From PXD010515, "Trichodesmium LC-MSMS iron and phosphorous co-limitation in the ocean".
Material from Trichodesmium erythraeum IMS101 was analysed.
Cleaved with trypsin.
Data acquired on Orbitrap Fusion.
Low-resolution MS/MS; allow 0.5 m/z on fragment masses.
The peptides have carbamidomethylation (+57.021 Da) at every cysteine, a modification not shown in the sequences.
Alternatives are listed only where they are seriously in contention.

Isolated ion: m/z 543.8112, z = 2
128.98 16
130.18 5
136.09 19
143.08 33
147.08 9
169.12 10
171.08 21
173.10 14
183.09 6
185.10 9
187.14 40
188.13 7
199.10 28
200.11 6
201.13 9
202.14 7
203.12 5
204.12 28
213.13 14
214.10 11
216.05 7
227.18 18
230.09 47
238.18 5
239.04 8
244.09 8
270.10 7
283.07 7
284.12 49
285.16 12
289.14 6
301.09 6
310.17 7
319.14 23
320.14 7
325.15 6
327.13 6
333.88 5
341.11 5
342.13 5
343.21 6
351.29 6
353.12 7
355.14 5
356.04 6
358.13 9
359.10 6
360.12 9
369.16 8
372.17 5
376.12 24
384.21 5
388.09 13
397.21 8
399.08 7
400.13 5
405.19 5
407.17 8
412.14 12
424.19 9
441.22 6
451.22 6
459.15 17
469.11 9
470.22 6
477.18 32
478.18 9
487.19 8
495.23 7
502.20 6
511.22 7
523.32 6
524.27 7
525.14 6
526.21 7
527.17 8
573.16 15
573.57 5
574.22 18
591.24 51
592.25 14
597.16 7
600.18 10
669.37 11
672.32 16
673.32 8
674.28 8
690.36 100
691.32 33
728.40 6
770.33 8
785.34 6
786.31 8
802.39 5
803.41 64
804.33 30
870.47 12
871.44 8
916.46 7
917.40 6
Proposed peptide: LGLTSIGNSPK (almost certain, 98%)
PTMs: none
Elemental formula: C47H83N13O16
Theoretical neutral mass: 1085.6081 Da
Intensity explained: 20%
Bonds covered: 5 of 10
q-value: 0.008
Taxon: Trichodesmium erythraeum
Fragment annotation: 803.41 y8+ | 284.12 b3+ | 143.08 a2+ | 804.33 y8+ isotope | 171.08 b2+ | 227.18 y2-NH3+ | 147.08 y1+ | 786.31 y8-NH3+ | 244.09 y2+ | 916.46 y9+ | 785.34 y8-H2O+ | 502.20 y5+